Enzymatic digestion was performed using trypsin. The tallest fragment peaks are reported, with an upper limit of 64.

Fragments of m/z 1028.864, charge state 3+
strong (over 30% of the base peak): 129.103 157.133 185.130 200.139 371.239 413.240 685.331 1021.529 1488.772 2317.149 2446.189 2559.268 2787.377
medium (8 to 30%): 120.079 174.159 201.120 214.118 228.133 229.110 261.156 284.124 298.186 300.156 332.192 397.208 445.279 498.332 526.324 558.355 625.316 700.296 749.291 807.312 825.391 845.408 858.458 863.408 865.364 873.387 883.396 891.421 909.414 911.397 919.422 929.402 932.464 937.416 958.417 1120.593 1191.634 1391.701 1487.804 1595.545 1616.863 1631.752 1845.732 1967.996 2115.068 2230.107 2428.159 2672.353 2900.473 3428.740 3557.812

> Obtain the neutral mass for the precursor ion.
Taking the proton mass 1.00728 off the m/z and then multiplying by 3 gives 3083.570 Da.

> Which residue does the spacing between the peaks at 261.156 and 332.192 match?
The match is alanine (A): gap 71.036, residue mass 71.037.

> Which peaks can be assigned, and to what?
261.156: y(2); 332.192: y(3); 445.279: y(4); 558.355: y(5); 858.458: y(8); 1021.529: y(9); 1120.593: y(10); 1191.634: y(11); 1391.701: y(13); 1488.772: y(14); 1616.863: y(15); 1967.996: y(18); 2115.068: y(19); 2230.107: y(20); 2317.149: y(21); 2446.189: y(22); 2559.268: y(23); 2672.353: y(24); 2787.377: y(25); 2900.473: y(26); 185.130: b(2); 413.240: b(4); 526.324: b(5); 129.103: y(1)-H2O; 2428.159: y(22)-H2O; 157.133: a(2); 498.332: a(5); 300.156: internal ADL; 120.079: imm F

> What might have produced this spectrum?
AIIDLLESDFYTSKPEAAVYNADLLANK - firm

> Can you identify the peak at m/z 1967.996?
m/z: 1967.996 | Ion: y(18) | Description: the last 18 residues (YTSKPEAAVYNADLLANK), charge 1+

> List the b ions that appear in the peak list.
b2, b4 and b5.

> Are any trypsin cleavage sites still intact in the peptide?
No.